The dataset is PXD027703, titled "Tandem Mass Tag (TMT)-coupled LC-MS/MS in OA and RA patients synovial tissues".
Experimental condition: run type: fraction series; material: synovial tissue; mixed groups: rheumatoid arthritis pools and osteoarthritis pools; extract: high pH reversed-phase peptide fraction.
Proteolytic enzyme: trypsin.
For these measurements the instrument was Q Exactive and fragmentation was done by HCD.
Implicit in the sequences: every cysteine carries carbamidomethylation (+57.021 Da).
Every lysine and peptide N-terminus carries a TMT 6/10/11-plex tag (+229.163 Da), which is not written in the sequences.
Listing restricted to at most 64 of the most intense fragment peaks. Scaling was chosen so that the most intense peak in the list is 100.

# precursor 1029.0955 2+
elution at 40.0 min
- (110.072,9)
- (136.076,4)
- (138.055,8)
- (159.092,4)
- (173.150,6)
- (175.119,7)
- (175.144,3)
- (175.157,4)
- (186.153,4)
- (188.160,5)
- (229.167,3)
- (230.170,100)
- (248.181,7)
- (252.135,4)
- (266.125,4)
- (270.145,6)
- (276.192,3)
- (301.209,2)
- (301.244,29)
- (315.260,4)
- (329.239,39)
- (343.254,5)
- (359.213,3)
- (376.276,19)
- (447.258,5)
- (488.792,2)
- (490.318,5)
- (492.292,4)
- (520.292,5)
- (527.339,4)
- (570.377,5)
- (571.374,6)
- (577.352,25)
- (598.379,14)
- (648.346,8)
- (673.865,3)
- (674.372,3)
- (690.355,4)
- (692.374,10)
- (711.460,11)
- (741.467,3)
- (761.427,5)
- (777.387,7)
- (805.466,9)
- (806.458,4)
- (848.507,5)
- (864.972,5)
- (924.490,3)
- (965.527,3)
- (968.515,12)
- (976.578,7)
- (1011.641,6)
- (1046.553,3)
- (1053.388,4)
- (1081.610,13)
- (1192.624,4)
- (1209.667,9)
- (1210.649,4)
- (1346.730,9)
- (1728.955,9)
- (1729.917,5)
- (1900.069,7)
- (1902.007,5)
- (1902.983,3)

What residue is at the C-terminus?
K (lysine).

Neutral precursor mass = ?
Using (m/z − 1.00728) × 2, the mass is 2056.176 Da.

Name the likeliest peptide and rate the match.
VPTAIHQLYLDSNK
Match confidence: near certain, 99%

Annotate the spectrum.
H immonium (110.072), Y immonium (136.076), tag ion (230.170), internal-PTA-H2O (252.135), internal-HQ (266.125), internal-PTA (270.145), a1 (301.244), b1 (329.239), y1 (376.276), b7++ (488.792), y2 (490.318), internal-IHQL (492.292), internal-PTAIH (520.292), b3 (527.339), a4 (570.377), y3 (577.352), b4 (598.379), internal-PTAIHQ (648.346), y9++ (673.865), y4-H2O (674.372), y4 (692.374), b5 (711.460), y5 (805.466), y13++ (864.972), y6 (968.515), b7 (976.578), y7 (1081.610), y8 (1209.667), y9 (1346.730), y13 (1728.955)

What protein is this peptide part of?
Prolargin (PRELP, P51888), residues 240 to 253.

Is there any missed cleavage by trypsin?
No.

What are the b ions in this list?
b1, b3, b4, b5 and b7.

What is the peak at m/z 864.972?
m/z 864.972 = y13++; the last 13 residues (PTAIHQLYLDSNK), charge 2+.